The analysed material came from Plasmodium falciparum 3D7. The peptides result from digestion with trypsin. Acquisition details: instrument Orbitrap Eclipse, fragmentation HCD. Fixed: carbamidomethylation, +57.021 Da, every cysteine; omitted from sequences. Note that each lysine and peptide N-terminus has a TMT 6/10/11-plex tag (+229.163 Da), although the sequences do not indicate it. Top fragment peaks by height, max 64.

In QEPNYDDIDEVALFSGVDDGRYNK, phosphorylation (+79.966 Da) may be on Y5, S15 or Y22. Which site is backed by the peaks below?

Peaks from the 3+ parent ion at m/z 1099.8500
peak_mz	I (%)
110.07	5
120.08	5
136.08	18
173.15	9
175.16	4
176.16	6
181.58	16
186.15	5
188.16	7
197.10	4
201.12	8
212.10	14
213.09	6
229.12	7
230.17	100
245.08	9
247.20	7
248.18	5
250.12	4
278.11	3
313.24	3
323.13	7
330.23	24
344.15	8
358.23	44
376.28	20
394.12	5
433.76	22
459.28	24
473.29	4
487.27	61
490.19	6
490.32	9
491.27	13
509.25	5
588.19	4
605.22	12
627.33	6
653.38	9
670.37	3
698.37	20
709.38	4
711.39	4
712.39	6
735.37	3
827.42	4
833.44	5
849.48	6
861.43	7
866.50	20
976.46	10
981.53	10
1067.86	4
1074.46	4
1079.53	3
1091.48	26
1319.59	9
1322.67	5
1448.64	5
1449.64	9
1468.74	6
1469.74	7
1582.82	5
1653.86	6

There is a fit between y5(2+) at 433.76, y6(2+) at 491.27 and y5 at 866.50 and S15, and none between y5(2+) at 433.76, y6(2+) at 491.27 and y5 at 866.50 and Y22. The fragment evidence, b6 at 976.46, b7 at 1091.48 and b9 at 1319.59, agrees with S15 but not with Y5. site: S15 | peptide: QEPNYDDIDEVALFS[+79.9663]GVDDGRYNK.

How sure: secure, 99%
Ions assigned: y1 (376.28); y2 (490.32); y3 (653.38); y5 (866.50); y5(2+) (433.76); y6 (981.53); y6(2+) (491.27); b1 (358.23); b2 (487.27); b4 (698.37); b5 (861.43); b6 (976.46); b7 (1091.48); b9 (1319.59); b10 (1448.64); y2-17 (473.29); y5-17 (849.48); y7-17 (1079.53); y11-98 (1468.74); b7-17 (1074.46); a1 (330.23); a2 (459.28); a4 (670.37); a5 (833.44); internal DI-28 (201.12); internal PN (212.10); internal DI (229.12); internal DE (245.08); internal NY-28 (250.12); internal NY (278.11); internal DDI (344.15); internal YDD (394.12); internal PNYD (490.19); internal PNYDD (605.22); imm(F) (120.08); imm(Y) (136.08); cleaved tag (230.17); b10 iso1 (1449.64); y11-98 iso1 (1469.74)